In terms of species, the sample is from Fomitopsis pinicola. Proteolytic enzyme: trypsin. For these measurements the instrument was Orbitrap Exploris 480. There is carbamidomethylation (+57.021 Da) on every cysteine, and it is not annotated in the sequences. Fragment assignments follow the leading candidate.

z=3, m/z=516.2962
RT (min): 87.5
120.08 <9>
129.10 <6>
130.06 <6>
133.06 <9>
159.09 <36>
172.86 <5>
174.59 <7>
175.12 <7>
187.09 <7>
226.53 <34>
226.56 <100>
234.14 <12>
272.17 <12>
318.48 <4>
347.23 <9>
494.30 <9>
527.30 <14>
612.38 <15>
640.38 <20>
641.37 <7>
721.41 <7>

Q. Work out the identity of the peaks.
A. 234.14 = y2 +SK | 347.23 = y3 +L | 494.30 = y4 +F | 527.30 = b5 | 640.38 = b6 +L | 129.10 = y1-H2O | 612.38 = a6 | 120.08 = F immonium | 159.09 = W immonium

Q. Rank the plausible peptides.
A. ARELGLWNLFLSK
Assignment confidence: almost certain
Close rivals: none close

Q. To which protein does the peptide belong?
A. Acyl-CoA dehydrogenase NM domain-like protein (FOMPIDRAFT_1022729, S8FX83, Fomitopsis schrenkii), residues 74 to 86.